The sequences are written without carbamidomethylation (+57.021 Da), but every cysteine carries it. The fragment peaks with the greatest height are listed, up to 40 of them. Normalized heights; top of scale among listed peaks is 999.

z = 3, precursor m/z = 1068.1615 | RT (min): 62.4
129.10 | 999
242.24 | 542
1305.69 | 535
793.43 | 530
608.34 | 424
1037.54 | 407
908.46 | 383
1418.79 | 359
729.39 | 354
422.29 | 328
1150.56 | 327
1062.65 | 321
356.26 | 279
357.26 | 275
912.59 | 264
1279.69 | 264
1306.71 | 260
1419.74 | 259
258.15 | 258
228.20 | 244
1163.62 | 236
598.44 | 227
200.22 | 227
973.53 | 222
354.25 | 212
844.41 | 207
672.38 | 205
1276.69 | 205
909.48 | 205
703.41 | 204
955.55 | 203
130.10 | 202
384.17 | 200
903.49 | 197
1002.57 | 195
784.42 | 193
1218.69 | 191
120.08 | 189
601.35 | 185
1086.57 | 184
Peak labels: immonium F = 120.08, y1-H2O = 129.10, b2 = 242.24, y2-NH3 = 258.15, b3 = 356.26, y3 = 422.29, b5 = 598.44, y5 = 608.34, b7 = 784.42, y7 = 793.43, y8 = 908.46, y8 isotope = 909.48, y9 = 1037.54, y10 = 1150.56, b10 = 1163.62, b11 = 1276.69, y11 = 1279.69
Top candidate: LKNLEADYDTLQENFEELEDGKADM[Oxidation]QK
Match probability: 99%
Modified residues: oxidation on M25
Formula: C136H212N34O53S
Theoretical neutral mass: 3201.4660 Da
Explained intensity: 51%
Bonds covered: 13 of 26
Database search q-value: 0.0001
Neutral mass: 3201.463 Da
Order not shown by the fragments: L1-K2, L4-E5, A6-D7, Y8-T10, Q12-E16, G21-K22, A23-D24, M25-K27

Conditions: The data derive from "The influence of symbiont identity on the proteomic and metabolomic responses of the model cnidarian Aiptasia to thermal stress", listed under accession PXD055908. The origin of the sample is Exaiptasia diaphana. Conditions of this sample: material: host tissue fraction (symbionts removed). Peptides were generated by digestion with trypsin. These are HCD spectra acquired on Orbitrap Fusion Lumos. Fragment tolerance: 0.5 m/z.